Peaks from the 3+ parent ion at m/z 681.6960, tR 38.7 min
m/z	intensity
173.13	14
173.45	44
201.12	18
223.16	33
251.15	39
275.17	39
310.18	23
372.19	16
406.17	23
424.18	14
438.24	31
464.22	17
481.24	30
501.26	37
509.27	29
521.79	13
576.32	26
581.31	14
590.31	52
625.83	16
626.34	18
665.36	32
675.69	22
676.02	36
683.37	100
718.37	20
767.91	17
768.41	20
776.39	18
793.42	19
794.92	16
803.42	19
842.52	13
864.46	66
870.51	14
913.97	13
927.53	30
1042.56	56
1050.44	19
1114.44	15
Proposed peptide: KRGVIASSAGN[+0.9840]HAQGVAYGAK
How sure: 0.98
Other possibilities: none
Modified residues: deamidation on N11
Matched intensity: 59%
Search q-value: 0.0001
Protein: threonine ammonia-lyase (ilvA, D5RDB3)
Residues: 68-88
Taxon: Fusobacterium nucleatum
Order not fixed by the main ion series: K1-A9, G19-K21
Peak identities:
201.12 y2-NH3+
275.17 y3+
438.24 y4+
501.26 y10++
509.27 y5+
521.79 b11++
581.31 b12-H2O++
590.31 b12++
625.83 b13++
626.34 b13++ isotope
665.36 y7+
675.69 parent-H2O+++
676.02 parent-NH3+++
718.37 b15++
767.91 b16++
768.41 b16++ isotope
776.39 y8-NH3+
793.42 y8+
803.42 b17++
842.52 a9+
864.46 y9+
870.51 b9+
927.53 b10+
1042.56 b11+

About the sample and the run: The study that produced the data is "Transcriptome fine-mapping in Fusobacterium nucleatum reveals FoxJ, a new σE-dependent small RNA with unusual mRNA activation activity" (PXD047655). The origin of the sample is Fusobacterium nucleatum subsp. nucleatum ATCC 23726. Sample conditions: strain: ATCC 23726; material: cells; genome: NZ_CP028109.1. Protease for the digest: trypsin. Fragmentation: HCD; instrument: Orbitrap Fusion.